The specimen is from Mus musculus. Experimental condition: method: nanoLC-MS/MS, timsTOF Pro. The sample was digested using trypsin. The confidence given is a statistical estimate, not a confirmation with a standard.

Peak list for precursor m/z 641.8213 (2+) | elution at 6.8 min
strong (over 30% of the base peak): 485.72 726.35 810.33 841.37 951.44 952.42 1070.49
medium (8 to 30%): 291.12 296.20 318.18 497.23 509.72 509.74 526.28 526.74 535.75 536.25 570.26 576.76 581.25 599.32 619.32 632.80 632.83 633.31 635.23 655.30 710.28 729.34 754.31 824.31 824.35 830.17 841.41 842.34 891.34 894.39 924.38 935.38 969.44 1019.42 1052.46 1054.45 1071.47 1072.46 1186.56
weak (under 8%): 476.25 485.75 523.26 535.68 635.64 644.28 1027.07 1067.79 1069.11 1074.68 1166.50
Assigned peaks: 318.18 y3 | 526.28 y5 | 526.74 y10-18^2 | 535.75 y10^2 | 633.31 parent-17^2 | 726.35 y7 | 824.35 y8-17 | 841.37 y8 | 952.42 y9-17 | 969.44 y9 | 1070.49 y10
Sequence: VLTQDAEAHGNK
Confidence: 99%
PTMs: none; Elemental formula: C53H87N17O20; Theoretical neutral mass: 1281.6313 Da; Explained intensity: 39%; Backbone bonds with an ion: 6 of 11; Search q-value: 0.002; From protein: EF-hand calcium-binding domain-containing protein 5 (Efcab5, A0JP43)